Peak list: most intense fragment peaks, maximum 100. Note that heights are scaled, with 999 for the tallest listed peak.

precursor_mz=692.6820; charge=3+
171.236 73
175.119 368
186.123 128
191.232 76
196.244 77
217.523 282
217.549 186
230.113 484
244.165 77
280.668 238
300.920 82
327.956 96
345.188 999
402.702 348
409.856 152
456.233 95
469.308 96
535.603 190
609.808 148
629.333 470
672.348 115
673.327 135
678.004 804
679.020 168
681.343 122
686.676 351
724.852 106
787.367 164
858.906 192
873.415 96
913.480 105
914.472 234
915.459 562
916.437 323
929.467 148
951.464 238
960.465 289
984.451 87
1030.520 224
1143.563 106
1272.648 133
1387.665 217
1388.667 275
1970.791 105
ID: TQLERTEATLEDEQTRR, probability 99%
Modifications: none; Molecular formula: C83H142N28O34; Calculated mass: 2075.0243 Da; Precursor mass error: -0.1 ppm; Intensity explained: 55%; Cleavages seen: 10 of 16; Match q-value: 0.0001; Source protein: Ribosome-binding protein 1 (Rrbp1, Q6ZPS0); Taxon: Mus musculus; Residues the ladder does not order: T1-Q2, L3-R5, T6-E7, L10-E11, Q14-T15
Annotated peaks:
m/z 175.12: y1
m/z 230.11: b2
m/z 280.67: y4++
m/z 345.19: y5++
m/z 402.70: y6++
m/z 456.23: b8-H2O++
m/z 609.81: y10++
m/z 672.35: y5-NH3
m/z 686.68: parent-H2O+++
m/z 724.85: y12++
m/z 787.37: y6-NH3
m/z 858.91: y14-NH3++
m/z 873.42: b15++
m/z 915.46: y15-NH3++
m/z 929.47: b8
m/z 951.46: b16++
m/z 1030.52: b9
m/z 1272.65: b11
m/z 1387.67: b12
m/z 1388.67: b12 13C

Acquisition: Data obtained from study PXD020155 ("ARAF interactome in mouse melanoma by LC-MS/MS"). Material from Mus musculus was analysed. Sample details: strain: NRAS-mutated mouse melanoma cells; material: cultured melanoma cells; medium: HAM F-12 with 10% fetal bovine serum; extract: anti-ARAF immunoprecipitation, on-bead tryptic digest. The peptides result from digestion with trypsin. Acquisition details: instrument Q Exactive HF-X, fragmentation HCD.